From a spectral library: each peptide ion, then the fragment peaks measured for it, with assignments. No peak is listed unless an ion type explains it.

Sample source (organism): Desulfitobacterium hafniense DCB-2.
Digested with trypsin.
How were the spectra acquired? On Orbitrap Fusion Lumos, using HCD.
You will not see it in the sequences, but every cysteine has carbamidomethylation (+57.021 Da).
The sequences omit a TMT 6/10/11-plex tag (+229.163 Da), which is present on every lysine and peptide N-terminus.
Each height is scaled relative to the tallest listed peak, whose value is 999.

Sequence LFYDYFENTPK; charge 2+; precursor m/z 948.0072
picco 120.081: 73 imm(F)
picco 136.076: 72 imm(Y)
picco 230.171: 999 intact tag
picco 311.140: 52 FY internal
picco 315.261: 315 a1
picco 343.256: 487 b1
picco 376.278: 229 y1
picco 426.168: 107 FYD internal
picco 462.329: 114 a2
picco 473.331: 667 y2
picco 490.325: 244 b2
picco 574.378: 134 y3
picco 653.390: 111 b3
picco 671.399: 63 y4-NH3
picco 688.425: 81 y4
picco 768.416: 696 b4
picco 903.486: 133 a5
picco 931.482: 310 b5
picco 1050.552: 78 a6
picco 1078.549: 174 b6
picco 1127.601: 65 y7
picco 1207.591: 202 b7
picco 1321.633: 193 b8
P(correct): 0.99

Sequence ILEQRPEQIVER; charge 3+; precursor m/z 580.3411
picco 158.093: 124 y1-NH3
picco 175.120: 860 y1
picco 227.104: 131 PE internal
picco 230.171: 418 intact tag
picco 315.261: 188 a1
picco 343.256: 378 b1
picco 355.163: 191 PEQ internal
picco 403.232: 135 y3
picco 435.276: 181 b5^2+
picco 456.341: 395 b2
picco 516.317: 137 y4
picco 548.325: 187 b7^2+
picco 557.389: 123 a3
picco 577.820: 457 y9^2+
picco 578.322: 569 y9^2+ isotope
picco 585.384: 642 b3
picco 612.354: 435 b8^2+
picco 612.856: 453 b8^2+ isotope
picco 644.376: 263 y5
picco 668.898: 223 b9^2+
picco 669.398: 340 b9^2+ isotope
picco 698.884: 160 y11^2+
picco 699.386: 240 y11^2+ isotope
picco 713.444: 120 b4
picco 718.432: 126 b10^2+
picco 773.419: 159 y6
picco 852.518: 156 b5-NH3
picco 870.472: 999 y7
P(correct): 0.99

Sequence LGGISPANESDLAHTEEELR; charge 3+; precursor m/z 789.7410
picco 110.072: 391 imm(H)
picco 158.093: 89 y1-NH3
picco 169.098: 87 PA internal
picco 175.119: 248 y1
picco 209.104: 120 AH internal
picco 230.171: 313 intact tag
picco 239.115: 94 HT internal
picco 244.094: 103 NE internal
picco 283.141: 186 PAN internal
picco 288.204: 341 y2
picco 315.261: 79 a1
picco 343.256: 130 b1
picco 400.278: 91 b2
picco 417.247: 102 y3
picco 448.219: 92 y7-H2O^2+
picco 457.299: 465 b3
picco 542.389: 317 a4
picco 546.290: 147 y4
picco 570.384: 559 b4
picco 629.421: 153 a5
picco 639.405: 338 b5-H2O
picco 657.416: 999 b5
picco 675.333: 163 y5
picco 776.380: 511 y6
picco 797.512: 117 a7
picco 825.506: 290 b7
picco 913.440: 390 y7
picco 939.549: 138 b8
picco 984.477: 347 y8
picco 1097.561: 195 y9
picco 1212.588: 114 y10
picco 1270.650: 230 b11
picco 1299.620: 132 y11
P(correct): 0.99

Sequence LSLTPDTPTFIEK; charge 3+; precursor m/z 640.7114
picco 120.081: 334 imm(F)
picco 171.114: 183 TP-CO internal
picco 181.098: 250 TP-H2O internal
picco 199.109: 131 TP internal
picco 213.088: 237 PD internal
picco 230.171: 602 intact tag
picco 314.136: 155 TPD internal
picco 315.261: 86 a1
picco 343.256: 215 b1
picco 376.278: 535 y1
picco 430.289: 350 b2
picco 487.311: 112 y2-H2O
picco 505.321: 979 y2
picco 515.378: 127 a3
picco 543.373: 491 b3
picco 600.395: 163 y3-H2O
picco 616.426: 123 a4
picco 618.406: 608 y3
picco 626.411: 154 b4-H2O
picco 644.422: 999 b4
picco 765.474: 333 y4
picco 856.502: 631 b6
picco 866.522: 193 y5
picco 957.549: 325 b7
picco 963.576: 135 y6
P(correct): 0.99

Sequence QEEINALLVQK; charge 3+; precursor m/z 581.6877
picco 158.093: 36 NA-CO internal
picco 186.088: 33 NA internal
picco 228.136: 136 IN internal
picco 230.172: 234 intact tag
picco 244.159: 58 y2-NH3^2+
picco 252.672: 28 y2^2+
picco 299.173: 28 INA internal
picco 358.231: 103 b1
picco 376.278: 605 y1
picco 459.280: 30 a2
picco 486.327: 80 y2-H2O
picco 487.275: 190 b2
picco 487.311: 235 y2-NH3
picco 504.338: 999 y2
picco 588.323: 86 a3
picco 598.308: 31 b3-H2O
picco 603.407: 760 y3
picco 616.318: 895 b3
picco 701.408: 58 a4
picco 711.392: 46 b4-H2O
picco 716.492: 385 y4
picco 729.403: 517 b4
picco 815.452: 58 a5
picco 829.577: 48 y5
picco 843.446: 798 b5
picco 886.489: 129 a6
picco 914.484: 967 b6
picco 999.574: 41 a7
picco 1027.569: 299 b7
picco 1140.654: 36 b8
picco 1141.657: 44 b8 isotope
P(correct): 0.99

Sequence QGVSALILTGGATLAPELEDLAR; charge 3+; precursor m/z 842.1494
picco 175.119: 133 y1
picco 187.144: 39 LT-CO internal
picco 215.140: 63 LT internal
picco 216.098: 51 TGG internal
picco 227.103: 106 PE internal
picco 230.171: 53 intact tag
picco 340.188: 55 PEL internal
picco 359.241: 236 y3
picco 415.252: 39 b2
picco 474.269: 74 y4
picco 514.320: 114 b3
picco 583.342: 61 b4-H2O
picco 584.257: 69 PELED internal
picco 601.352: 142 b4
picco 644.395: 51 a5
picco 654.380: 54 b5-H2O
picco 672.390: 609 b5
picco 716.395: 116 y6
picco 757.479: 70 a6
picco 785.474: 999 b6
picco 845.438: 44 y7
picco 898.558: 634 b7
picco 925.465: 40 y8-NH3
picco 942.491: 656 y8
picco 1011.642: 185 b8
picco 1013.528: 359 y9
picco 1112.689: 50 b9
picco 1126.612: 169 y10
picco 1227.660: 169 y11
picco 1298.694: 48 y12
picco 1355.718: 50 y13
picco 1412.739: 102 y14
picco 1513.787: 47 y15
P(correct): 0.99